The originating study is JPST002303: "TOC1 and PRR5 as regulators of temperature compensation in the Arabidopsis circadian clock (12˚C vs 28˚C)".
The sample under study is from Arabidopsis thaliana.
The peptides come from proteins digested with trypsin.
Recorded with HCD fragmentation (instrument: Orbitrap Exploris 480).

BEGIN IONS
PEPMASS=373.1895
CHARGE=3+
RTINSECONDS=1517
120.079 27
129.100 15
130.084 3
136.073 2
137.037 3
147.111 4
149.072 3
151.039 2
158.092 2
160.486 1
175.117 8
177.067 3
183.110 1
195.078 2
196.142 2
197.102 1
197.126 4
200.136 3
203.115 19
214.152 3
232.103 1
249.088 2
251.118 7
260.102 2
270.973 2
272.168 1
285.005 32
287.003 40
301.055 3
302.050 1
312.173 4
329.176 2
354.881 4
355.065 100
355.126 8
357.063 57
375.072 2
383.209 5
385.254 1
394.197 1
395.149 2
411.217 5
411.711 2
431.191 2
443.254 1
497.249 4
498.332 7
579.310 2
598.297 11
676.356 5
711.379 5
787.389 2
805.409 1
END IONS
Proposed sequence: FMQLTNAHR
Confidence: secure, 99%
Intensity explained: 19%
Bonds covered: 6 of 8
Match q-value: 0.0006
Order not fixed by the main ion series: F1-Q3
Ion assignments: 120.079 imm F, 158.092 y1-NH3, 175.117 y1, 251.118 a2, 312.173 y2, 383.209 y3, 411.217 y7-H2O²⁺, 411.711 y7-NH3²⁺, 497.249 y4, 598.297 y5, 711.379 y6